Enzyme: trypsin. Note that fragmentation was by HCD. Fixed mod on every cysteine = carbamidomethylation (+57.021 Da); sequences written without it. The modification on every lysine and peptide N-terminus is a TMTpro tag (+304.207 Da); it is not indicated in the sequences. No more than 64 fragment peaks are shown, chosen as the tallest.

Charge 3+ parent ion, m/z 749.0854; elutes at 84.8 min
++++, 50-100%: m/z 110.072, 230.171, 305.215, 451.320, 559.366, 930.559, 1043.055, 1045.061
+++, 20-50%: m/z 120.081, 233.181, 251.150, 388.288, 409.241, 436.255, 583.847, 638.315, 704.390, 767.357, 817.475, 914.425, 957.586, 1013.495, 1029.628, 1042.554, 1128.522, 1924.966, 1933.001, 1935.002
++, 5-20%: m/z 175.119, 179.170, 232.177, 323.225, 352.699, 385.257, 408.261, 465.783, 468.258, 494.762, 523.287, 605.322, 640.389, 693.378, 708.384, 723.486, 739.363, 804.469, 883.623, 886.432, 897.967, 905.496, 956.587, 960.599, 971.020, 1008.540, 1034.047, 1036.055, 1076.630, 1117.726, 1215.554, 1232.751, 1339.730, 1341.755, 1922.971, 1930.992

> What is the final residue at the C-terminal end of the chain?
K (lysine).

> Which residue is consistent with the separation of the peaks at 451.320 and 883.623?
gap=432.303; residue=lysine (K) with a TMTpro tag; residue mass=432.302

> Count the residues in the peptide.
11 residues.

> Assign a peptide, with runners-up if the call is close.
MSDEFVDSFKK
Probability correct: 99%

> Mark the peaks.
120.081  immonium F
305.215  cleaved tag
408.261  a1
436.255  b1
451.320  y1
523.287  b2
559.366  y4++
638.315  b3
739.363  a4
767.357  b4
804.469  y8++
883.623  y2
886.432  a5
897.967  b10++
905.496  y10++
914.425  b5
1013.495  b6
1117.726  y4
1128.522  b7
1215.554  b8
1232.751  y5

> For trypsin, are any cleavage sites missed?
1: after K10.

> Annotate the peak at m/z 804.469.
The ion y8++ gives the peak at m/z 804.469; it corresponds to the last 8 residues (EFVDSFKK), charge 2+.